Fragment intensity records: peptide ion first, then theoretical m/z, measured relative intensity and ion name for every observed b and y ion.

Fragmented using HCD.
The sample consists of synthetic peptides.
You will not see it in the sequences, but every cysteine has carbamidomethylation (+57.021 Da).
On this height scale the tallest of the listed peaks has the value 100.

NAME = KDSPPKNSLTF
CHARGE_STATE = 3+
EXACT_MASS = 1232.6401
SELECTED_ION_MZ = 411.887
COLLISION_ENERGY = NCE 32
# m/z	I [%]	Ion
166.0842	100	b3++
166.0863	100	y1+
244.1292	11	b2+
267.1339	19	y2+
331.1612	13	b3+
384.2060	2	b7++
427.7220	6	b8++
428.2140	8	b4+
525.2667	6	b5+
653.3617	8	b6+

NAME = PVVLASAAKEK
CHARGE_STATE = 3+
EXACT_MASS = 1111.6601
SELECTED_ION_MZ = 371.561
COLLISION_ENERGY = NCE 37
# m/z	I [%]	Ion
147.1128	49	y1+
197.1284	100	b2+
276.1554	28	y2+
296.1969	83	b3+
404.2504	21	y3+
409.2809	26	b4+
475.2875	32	y4+
633.3566	24	y6+
704.3937	26	y7+

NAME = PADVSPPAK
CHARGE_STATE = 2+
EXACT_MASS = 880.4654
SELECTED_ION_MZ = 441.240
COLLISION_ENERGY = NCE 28
# m/z	I [%]	Ion
147.1128	29	y1+
169.0972	49	b2+
284.1241	34	b3+
383.1925	15	b4+
412.2554	51	y4+
470.2245	18	b5+
499.2875	35	y5+
567.2773	12	b6+
598.3559	19	y6+
713.3828	98	y7+
784.4199	100	y8+

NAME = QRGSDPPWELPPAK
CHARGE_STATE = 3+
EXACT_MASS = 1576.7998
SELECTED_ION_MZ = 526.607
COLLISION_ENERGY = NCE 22
# m/z	I [%]	Ion
147.1128	3	y1+
272.6273	3	b5++
315.2027	3	y3+
321.1537	24	b6++
369.6801	30	b7++
412.2554	45	y4+
462.7198	26	b8++
469.2607	17	y8++
517.7871	42	y9++
525.3395	19	y5+
527.2410	100	b9++
544.2474	45	b5+
583.7831	18	b10++
632.3094	1	b11++
641.3002	28	b6+
654.3821	34	y6+
680.8359	4	b12++
840.4614	35	y7+
924.4323	5	b8+
937.5142	14	y8+
1053.4749	3	b9+

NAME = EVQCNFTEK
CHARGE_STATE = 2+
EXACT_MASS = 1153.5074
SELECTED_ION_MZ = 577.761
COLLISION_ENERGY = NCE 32
# m/z	I [%]	Ion
147.1128	18	y1+
229.1183	14	b2+
276.1554	16	y2+
357.1768	5	b3+
377.2031	34	y3+
463.7055	8	y7++
524.2715	30	y4+
638.3144	34	y5+
798.3451	100	y6+
926.4036	28	y7+

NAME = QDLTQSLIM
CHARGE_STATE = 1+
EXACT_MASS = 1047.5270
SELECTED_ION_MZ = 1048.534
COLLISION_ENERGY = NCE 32
# m/z	I [%]	Ion
244.0928	76	b2+
263.1424	13	y2+
357.1768	100	b3+
458.2245	57	b4+
586.2831	16	b5+
591.3171	6	y5+
673.3151	32	b6+
786.3992	20	b7+
899.4833	5	b8+

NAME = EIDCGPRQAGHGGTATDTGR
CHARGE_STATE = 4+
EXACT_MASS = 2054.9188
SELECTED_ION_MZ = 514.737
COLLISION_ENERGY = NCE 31
# m/z	I [%]	Ion
167.0977	1	y3++
175.1190	2	y1+
232.1404	6	y2+
243.1339	2	b2+
275.1350	3	y5++
333.1881	27	y3+
448.2150	19	y4+
486.7283	5	y10++
494.5783	6	y15+++
513.5854	35	y16+++
515.2390	25	y11++
549.2627	8	y5+
550.7576	2	y12++
566.9290	37	y17+++
605.2713	100	y18+++
608.9359	3	b18+++
620.2998	5	y6+
642.9660	4	y19+++
721.3475	2	y7+
769.8746	2	y16++
778.3690	6	y8+
835.3904	13	y9+

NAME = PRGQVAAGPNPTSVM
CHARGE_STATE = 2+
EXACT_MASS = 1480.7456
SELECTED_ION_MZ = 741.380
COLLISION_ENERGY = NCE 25
# m/z	I [%]	Ion
150.0583	8	y1+
249.1267	13	y2+
254.1611	5	b2+
311.1826	1	b3+
336.1588	5	y3+
369.2063	1	b8++
417.7327	1	b9++
437.2065	1	y4+
439.2412	7	b4+
474.7541	21	b10++
523.2805	13	b11++
534.2592	54	y5+
538.3096	20	b5+
573.8044	44	b12++
609.3467	28	b6+
617.3204	53	b13++
648.3021	2	y6+
666.8546	30	b14++
680.3839	48	b7+
737.4053	25	b8+
745.3549	8	y7+
802.3763	18	y8+
834.4581	3	b9+
873.4135	9	y9+
944.4506	9	y10+
948.5010	100	b10+
1043.5190	1	y11+
1146.6014	13	b12+
1228.5990	2	y13+
1233.6334	9	b13+
1332.7019	2	b14+
1384.7002	1	y14+

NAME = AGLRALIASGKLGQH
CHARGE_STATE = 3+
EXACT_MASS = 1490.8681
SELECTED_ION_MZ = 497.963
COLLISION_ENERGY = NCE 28
# m/z	I [%]	Ion
129.0659	1	b2+
156.0768	88	y1+
284.1353	2	y2+
291.6897	16	b6++
320.1823	20	y6++
341.1568	24	y3+
348.2318	14	b7++
363.6983	52	y7++
383.7503	11	b8++
398.2510	5	b4+
399.2169	48	y8++
427.2664	5	b9++
454.2408	44	y4+
455.7589	10	y9++
469.2881	7	b5+
519.8246	3	b11++
576.3666	20	b12++
582.3722	100	b6+
604.8773	9	b13++
639.3573	37	y6+
668.9066	32	b14++
682.4120	3	y13++
695.4563	88	b7+
710.9228	6	y14++
726.3893	70	y7+
766.4934	50	b8+
797.4265	55	y8+
853.5254	19	b9+
910.5469	23	b10+

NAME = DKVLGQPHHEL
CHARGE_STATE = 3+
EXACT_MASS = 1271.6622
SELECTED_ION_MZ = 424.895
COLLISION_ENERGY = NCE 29
# m/z	I [%]	Ion
132.1019	23	y1+
244.1292	47	b2+
257.1552	1	b5++
261.1445	4	y2+
268.1348	1	y4++
316.6612	62	y5++
321.1845	4	b6++
343.1976	41	b3+
380.6905	2	y6++
398.2034	51	y3+
409.2012	28	y7++
456.2816	23	b4+
465.7432	70	y8++
506.7698	18	b9++
513.3031	22	b5+
515.2775	48	y9++
535.2623	19	y4+
571.2911	16	b10++
632.3151	100	y5+
641.3617	5	b6+
760.3737	1	y6+
817.3951	45	y7+
875.4734	7	b8+
930.4792	8	y8+

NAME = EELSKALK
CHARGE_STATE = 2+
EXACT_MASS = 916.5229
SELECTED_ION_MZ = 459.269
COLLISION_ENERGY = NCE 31
# m/z	I [%]	Ion
147.1128	88	y1+
259.0925	42	b2+
260.1969	20	y2+
330.2262	32	y6++
331.2340	39	y3+
394.7475	14	y7++
546.3610	96	y5+
658.3406	11	b6+
659.4450	100	y6+
771.4247	17	b7+
788.4876	11	y7+

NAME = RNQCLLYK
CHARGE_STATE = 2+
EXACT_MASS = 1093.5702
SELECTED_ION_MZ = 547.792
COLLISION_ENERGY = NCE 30
# m/z	I [%]	Ion
147.1128	37	y1+
271.1513	1	b2+
280.1239	10	b4++
310.1761	48	y2+
336.6660	13	b5++
393.2080	3	b6++
399.2099	2	b3+
423.2602	8	y3+
536.3442	2	y4+
559.2405	18	b4+
672.3246	43	b5+
696.3749	1	y5+
785.4087	100	b6+
824.4335	1	y6+
938.4764	2	y7+
948.4720	37	b7+

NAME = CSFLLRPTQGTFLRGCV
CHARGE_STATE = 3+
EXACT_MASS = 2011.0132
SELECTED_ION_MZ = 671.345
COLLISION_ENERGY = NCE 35
# m/z	I [%]	Ion
118.0863	3	y1+
248.0699	33	b2+
278.1169	9	y2+
395.1384	35	b3+
491.2395	6	y4+
604.3235	14	y5+
696.3643	32	y12++
751.3920	23	y6+
752.9063	74	y13++
761.3978	11	b13++
777.4076	8	b6+
809.4483	78	y14++
852.4396	9	y7+
874.4604	13	b7+
882.9825	100	y15++
909.4611	29	y8+
926.4985	66	y16++
1037.5197	6	y9+
1138.5674	8	y10+
1235.6201	40	y11+